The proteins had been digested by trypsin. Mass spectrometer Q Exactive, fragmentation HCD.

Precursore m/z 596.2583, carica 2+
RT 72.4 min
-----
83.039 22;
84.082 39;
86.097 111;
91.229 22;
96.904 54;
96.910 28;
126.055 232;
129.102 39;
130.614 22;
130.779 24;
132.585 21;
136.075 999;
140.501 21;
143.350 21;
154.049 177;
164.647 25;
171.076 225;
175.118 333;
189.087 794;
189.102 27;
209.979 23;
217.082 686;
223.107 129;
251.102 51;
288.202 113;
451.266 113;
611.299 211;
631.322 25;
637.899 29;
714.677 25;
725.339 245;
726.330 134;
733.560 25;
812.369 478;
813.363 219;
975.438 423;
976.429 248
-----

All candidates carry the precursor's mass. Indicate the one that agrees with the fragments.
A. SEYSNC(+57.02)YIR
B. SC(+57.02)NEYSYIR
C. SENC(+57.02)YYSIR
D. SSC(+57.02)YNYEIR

Select A (SEYSNC(+57.02)YIR).

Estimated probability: 99%
What each peak is: 86.097 (L/I immonium), 136.075 (Y immonium), 175.118 (y1+), 189.087 (a2+), 217.082 (b2+), 223.107 (int YS-CO), 251.102 (int YS), 288.202 (y2+), 451.266 (y3+), 611.299 (y4+), 725.339 (y5+), 812.369 (y6+), 975.438 (y7+)